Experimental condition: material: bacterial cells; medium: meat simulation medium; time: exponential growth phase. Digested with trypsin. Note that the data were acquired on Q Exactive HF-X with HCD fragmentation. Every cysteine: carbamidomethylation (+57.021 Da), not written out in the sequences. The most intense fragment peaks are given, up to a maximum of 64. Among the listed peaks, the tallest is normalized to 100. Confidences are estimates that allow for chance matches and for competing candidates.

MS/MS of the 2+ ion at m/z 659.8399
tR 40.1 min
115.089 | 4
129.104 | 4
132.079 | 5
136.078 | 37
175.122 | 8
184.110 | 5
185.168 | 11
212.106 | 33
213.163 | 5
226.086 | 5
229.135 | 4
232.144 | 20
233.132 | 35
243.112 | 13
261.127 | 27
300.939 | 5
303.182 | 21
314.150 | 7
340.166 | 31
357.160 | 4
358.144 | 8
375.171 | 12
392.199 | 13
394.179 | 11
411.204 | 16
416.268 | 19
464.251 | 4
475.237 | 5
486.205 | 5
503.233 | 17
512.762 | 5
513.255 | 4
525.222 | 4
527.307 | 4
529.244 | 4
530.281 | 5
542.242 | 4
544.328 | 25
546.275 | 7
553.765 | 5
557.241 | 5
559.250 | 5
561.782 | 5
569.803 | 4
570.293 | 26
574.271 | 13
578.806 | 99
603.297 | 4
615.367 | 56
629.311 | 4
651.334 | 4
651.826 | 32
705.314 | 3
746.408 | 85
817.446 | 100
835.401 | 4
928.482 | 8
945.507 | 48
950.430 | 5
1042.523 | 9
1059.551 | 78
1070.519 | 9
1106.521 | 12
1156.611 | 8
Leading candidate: IVGVDYLHSCR, fairly confident, 90%
Molecular formula: C57H91N17O17S
Monoisotopic mass: 1317.6500 Da
Precursor error: +11.6 ppm
Share of listed intensity explained: 9%
Bonds covered: 6 of 10
Species: Brochothrix thermosphacta
Fragment annotation: 136.078 (imm. Y), 175.122 (y1), 185.168 (a2), 213.163 (b2), 553.765 (y9 2+), 559.250 (y4), 603.297 (y10 2+), 651.334 (p-NH3 2+), 835.401 (y6), 950.430 (y7), 1106.521 (y9)
Apparently also in the isolation window: YPNQAMAQLAGR, charge 2, m/z 660.34; its peaks: 232.144 (y2), 261.127 (b2), 303.182 (y3), 375.171 (b3), 416.268 (y4), 503.233 (b4), 544.328 (y5), 574.271 (b5), 615.367 (y6), 705.314 (b6), 746.408 (y7), 817.446 (y8), 945.507 (y9), 1059.551 (y10), 1156.611 (y11)